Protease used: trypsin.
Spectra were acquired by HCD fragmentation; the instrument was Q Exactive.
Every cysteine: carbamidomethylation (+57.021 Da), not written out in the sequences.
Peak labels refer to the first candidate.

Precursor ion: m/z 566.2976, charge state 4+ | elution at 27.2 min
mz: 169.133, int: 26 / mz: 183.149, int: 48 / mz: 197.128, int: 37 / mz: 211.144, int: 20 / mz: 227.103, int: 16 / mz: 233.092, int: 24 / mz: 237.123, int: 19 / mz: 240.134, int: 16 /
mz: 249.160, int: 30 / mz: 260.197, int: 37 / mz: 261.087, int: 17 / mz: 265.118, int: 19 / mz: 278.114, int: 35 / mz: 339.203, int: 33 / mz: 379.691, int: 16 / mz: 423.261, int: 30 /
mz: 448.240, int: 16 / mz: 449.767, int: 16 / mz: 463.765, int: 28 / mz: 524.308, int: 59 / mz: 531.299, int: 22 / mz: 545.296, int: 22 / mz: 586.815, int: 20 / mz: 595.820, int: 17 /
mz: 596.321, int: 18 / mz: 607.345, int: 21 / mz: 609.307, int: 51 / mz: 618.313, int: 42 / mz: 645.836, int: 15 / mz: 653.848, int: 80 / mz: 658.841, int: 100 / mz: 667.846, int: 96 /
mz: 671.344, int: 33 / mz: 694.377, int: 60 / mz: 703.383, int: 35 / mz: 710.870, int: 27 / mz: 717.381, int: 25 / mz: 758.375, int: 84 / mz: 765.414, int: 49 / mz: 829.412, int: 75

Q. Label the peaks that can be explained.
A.
y2 +LK 260.20
y3 +Y 423.26
y4 +T 524.31
y5 +M(ox) 671.34
y6 +S 758.38
y6++ 379.69
y7 +A 829.41
b2 +VP 197.13
b8++ 463.77
b9++ +Y 545.30
b10++ +T 595.82
b12++ +SG 667.85
b13++ +V 717.38
y5-CH4SO 607.35
y6-CH4SO 694.38
y7-CH4SO 765.41
b10-H2O++ 586.82
b12-H2O++ 658.84
a2 169.13
internal-PI-CO 183.15
internal-PI 211.14
internal-YT-CO 237.12
internal-YT 265.12
internal-PIQ 339.20
b10++ M+1 596.32

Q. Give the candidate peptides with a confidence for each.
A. VPIQLHTHYTSGVASM(ox)TYLK (0.99)

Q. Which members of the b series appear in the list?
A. b2, b8, b9, b10, b12 and b13.

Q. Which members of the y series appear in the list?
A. y2, y3, y4, y5, y6 and y7.

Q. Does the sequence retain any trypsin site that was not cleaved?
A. The peptide contains none.

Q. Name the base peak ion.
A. Assignment for m/z 658.841: b12-H2O++, i.e. the first 12 residues (VPIQLHTHYTSG), charge 2+ after loss of water.